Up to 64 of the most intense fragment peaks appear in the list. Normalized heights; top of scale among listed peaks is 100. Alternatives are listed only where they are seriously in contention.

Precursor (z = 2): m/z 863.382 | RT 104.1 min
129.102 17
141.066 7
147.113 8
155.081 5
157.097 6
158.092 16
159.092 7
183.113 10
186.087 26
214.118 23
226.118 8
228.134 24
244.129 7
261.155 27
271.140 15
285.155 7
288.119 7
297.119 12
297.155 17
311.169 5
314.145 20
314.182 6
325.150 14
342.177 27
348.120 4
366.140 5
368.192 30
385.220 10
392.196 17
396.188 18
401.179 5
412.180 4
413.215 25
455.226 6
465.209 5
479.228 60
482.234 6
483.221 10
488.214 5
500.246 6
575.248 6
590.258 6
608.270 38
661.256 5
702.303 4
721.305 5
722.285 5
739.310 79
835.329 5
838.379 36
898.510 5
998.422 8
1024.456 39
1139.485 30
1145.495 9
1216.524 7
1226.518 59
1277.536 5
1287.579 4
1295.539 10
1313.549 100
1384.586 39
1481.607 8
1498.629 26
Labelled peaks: y1 +K 147.113, y2 +N 261.155, y3 +M 392.196, y4 +S 479.228, y5 +E 608.270, y6 +M 739.310, y7 +V 838.379, y8 +W 1024.456, y9 +D 1139.485, y10 +S 1226.518, y11 +S 1313.549, y12 +A 1384.586, y13 +N 1498.629, b3 +AGV 228.134, b4 +N 342.177, b5 +A 413.215, b6 +S 500.246, b8 +SD 702.303, y1-H2O 129.102, y2-NH3 244.129, y5-H2O 590.258, y6-H2O 721.305, y6-NH3 722.285, y11-H2O 1295.539, y13-NH3 1481.607, b4-NH3 325.150, b5-NH3 396.188, b6-H2O 482.234, b6-NH3 483.221, a4 314.182, a5 385.220, internal-GV 157.097, internal-NA-CO 158.092, internal-NA 186.087, internal-VN 214.118, internal-GVN 271.140, internal-VNA 285.155, internal-MES 348.120, internal-DWV 401.179, internal-SDWV 488.214, W immonium 159.092
Proposed peptide: AGVNASSDWVMESMNK (prob. 99%)
Modified residues: none; Elemental formula: C71H112N20O26S2; Theoretical neutral mass: 1724.7498 Da; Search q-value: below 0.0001; Neutral mass: 1724.749 Da; Residues the ladder does not order: A1-V3

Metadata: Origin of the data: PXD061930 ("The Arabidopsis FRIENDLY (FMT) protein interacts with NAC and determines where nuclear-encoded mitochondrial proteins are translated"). Source species: Arabidopsis thaliana. Recorded for this sample: material: seedlings; time: 8 days growth, 6 h biotin labelling; medium: liquid medium; extract: streptavidin-purified biotinylated proteins, on-bead trypsin digest. The peptides come from proteins digested with trypsin. Note that the instrument was Q Exactive Plus.